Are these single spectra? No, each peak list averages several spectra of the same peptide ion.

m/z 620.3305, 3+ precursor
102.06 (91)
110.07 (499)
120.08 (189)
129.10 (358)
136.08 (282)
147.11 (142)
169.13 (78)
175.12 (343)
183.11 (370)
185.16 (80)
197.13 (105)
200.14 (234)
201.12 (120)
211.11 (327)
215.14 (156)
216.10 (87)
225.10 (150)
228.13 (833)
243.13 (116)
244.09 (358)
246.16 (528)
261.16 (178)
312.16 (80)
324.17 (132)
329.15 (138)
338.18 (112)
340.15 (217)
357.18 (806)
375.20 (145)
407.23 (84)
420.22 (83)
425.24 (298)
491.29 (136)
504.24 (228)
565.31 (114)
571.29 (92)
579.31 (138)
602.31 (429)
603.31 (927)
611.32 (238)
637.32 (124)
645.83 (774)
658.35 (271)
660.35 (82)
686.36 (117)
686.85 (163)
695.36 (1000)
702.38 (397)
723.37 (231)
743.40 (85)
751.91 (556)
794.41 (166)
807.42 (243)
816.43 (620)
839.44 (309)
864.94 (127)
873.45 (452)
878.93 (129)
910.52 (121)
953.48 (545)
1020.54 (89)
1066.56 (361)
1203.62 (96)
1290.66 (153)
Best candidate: LNEIVSHLNHVVEEAR
Match probability: 99%
Competing matches: none in contention
Modified residues: none | Elemental formula: C80H131N25O26 | Backbone bonds with an ion: 15 of 15 | Protein match: Formate hydrogenlyase subunit 7 (hycG, P16433) | Organism: Escherichia coli | Order not fixed by the main ion series: none
Peak assignments: {"imm E": 102.06, "imm H": 110.07, "y1": 175.12, "a2": 200.14, "b2-NH3": 211.11, "EI-CO internal": 215.14, "NE-CO internal": 216.10, "SH internal": 225.10, "b2": 228.13, "EI internal": 243.13, "NE internal": 244.09, "y2": 246.16, "VSH internal": 324.17, "SHL internal": 338.18, "b3-NH3": 340.15, "b3": 357.18, "y3": 375.20, "y7++": 420.22, "y4": 504.24, "b10++": 579.31, "y10++": 602.31, "y5": 603.31, "y11-NH3++": 637.32, "y11++": 645.83, "y12-H2O++": 686.36, "y12-NH3++": 686.85, "y12++": 695.36, "y6": 702.38, "y13-NH3++": 743.40, "y13++": 751.91, "b14++": 807.42, "y14++": 816.43, "y7": 839.44, "y15-NH3++": 864.94, "y15++": 873.45, "y8": 953.48, "b9": 1020.54, "y9": 1066.56, "y10": 1203.62, "y11": 1290.66}

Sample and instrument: Derived from Escherichia coli. Fragmentation by HCD.